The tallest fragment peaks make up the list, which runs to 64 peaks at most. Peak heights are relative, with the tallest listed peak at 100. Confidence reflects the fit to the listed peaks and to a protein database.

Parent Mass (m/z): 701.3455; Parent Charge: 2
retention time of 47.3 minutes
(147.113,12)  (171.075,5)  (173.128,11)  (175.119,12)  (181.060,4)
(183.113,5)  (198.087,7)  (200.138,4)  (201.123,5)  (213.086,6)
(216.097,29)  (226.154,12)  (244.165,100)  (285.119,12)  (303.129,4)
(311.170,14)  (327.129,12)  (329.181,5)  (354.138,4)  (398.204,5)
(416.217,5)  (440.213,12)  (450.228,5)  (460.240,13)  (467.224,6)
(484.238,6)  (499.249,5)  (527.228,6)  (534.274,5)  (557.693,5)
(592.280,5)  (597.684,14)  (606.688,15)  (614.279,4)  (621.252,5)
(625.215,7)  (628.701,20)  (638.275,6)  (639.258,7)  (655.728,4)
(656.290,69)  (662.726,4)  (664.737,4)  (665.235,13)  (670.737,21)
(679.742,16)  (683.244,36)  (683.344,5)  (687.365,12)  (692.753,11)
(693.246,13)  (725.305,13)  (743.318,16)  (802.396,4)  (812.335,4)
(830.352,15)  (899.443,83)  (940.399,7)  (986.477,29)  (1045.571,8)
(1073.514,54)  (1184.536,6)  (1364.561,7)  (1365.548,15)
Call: LSQSSPDNITDPK (prob. 0.99)
Calculated monoisotopic mass: 1400.6783 Da
Mass error: -1.3 ppm
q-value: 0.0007
Organism: Rattus norvegicus
Marked peaks: 147.11 y1 | 173.13 a2 | 183.11 b2-H2O | 198.09 int(SQ-H2O) | 201.12 b2 | 213.09 int(PD) | 216.10 int(SQ) | 226.15 y2-H2O | 244.17 y2 | 285.12 int(SQS-H2O) | 303.13 int(SQS) | 311.17 b3-H2O | 327.13 int(PDN) | 329.18 b3 | 398.20 b4-H2O | 416.22 b4 | 440.21 int(PDNI) | 450.23 y8(2+) | 460.24 y4 | 592.28 y11-H2O(2+) | 656.29 int(PDNITD) | 687.37 y6 | 802.40 y7 | 812.34 b8-NH3 | 899.44 y8 | 986.48 y9 | 1073.51 y10 | 1184.54 y11-NH3

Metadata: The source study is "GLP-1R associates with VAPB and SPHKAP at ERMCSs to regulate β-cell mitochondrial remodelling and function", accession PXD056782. The sample was prepared from Rattus norvegicus. Sample conditions: material: beta cell line (insulinoma cells); extract: anti-FLAG co-immunoprecipitate, on-bead tryptic digest. Protease: trypsin. How were the spectra acquired? On Q Exactive, using HCD.